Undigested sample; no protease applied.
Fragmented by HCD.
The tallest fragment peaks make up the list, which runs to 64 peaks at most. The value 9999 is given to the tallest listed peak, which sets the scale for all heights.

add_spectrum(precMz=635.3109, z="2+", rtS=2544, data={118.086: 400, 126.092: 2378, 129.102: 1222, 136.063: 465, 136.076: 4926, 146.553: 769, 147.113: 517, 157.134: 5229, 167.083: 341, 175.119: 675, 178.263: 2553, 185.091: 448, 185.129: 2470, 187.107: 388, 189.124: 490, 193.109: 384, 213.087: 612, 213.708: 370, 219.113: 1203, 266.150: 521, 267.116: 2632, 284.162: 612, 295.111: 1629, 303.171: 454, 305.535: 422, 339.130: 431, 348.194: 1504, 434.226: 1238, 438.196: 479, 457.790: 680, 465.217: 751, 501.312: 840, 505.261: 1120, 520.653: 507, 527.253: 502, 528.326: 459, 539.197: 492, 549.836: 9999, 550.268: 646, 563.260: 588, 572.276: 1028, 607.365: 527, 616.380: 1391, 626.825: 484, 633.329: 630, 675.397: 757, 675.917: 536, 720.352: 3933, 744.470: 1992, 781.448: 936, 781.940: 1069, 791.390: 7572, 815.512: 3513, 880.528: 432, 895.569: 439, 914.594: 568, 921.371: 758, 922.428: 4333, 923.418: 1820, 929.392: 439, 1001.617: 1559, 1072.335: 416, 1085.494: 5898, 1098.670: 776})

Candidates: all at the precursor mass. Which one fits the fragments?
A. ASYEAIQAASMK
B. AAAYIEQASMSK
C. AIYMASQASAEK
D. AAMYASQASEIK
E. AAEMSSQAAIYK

Answer: C
b and y ions matched: 1 for A, 1 for B, 12 for C, 1 for D and 2 for E.

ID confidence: 99%
Assigned peaks: y8 = 791.390; y10 = 1085.494; a2 = 157.134; Imm-Y = 136.076; y9 = 922.428; y7 = 720.352; internal YM-CO = 267.116; b2 = 185.129; b9 = 923.418; internal YM = 295.111; b3 = 348.194; y4 = 434.226; y1-H2O = 129.102; y5 = 505.261; b5 = 550.268; y6 = 633.329; y1 = 147.113